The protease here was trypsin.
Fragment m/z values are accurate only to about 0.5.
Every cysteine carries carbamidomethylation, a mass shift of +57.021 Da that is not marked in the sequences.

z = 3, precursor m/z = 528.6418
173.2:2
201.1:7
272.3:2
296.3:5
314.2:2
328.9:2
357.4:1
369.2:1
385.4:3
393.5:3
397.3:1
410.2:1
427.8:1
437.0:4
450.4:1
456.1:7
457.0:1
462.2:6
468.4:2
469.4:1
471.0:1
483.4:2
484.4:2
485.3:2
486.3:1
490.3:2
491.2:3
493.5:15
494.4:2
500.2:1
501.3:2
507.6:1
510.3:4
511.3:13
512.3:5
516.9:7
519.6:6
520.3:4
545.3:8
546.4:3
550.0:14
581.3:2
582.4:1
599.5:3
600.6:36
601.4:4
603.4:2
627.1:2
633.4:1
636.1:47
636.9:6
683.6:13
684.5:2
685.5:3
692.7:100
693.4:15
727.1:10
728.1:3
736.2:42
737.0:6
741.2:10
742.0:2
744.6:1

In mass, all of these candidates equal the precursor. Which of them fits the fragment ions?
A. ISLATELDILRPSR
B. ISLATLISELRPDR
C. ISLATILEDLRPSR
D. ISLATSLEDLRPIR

ISLATLISELRPDR, candidate B. Matched fragment ions of the b and y series: 12 for A, 15 for B, 12 for C and 9 for D.

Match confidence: 99%
What each peak is:
173.2,a2
201.1,b2
385.4,b4
437.0,y7++
468.4,b5-H2O
493.5,y8++
550.0,y9++
581.3,b6-H2O
582.4,b6-H2O iso1
600.6,y10++
636.1,y11++
683.6,y12-H2O++
692.7,y12++
727.1,y13-H2O++
736.2,y13++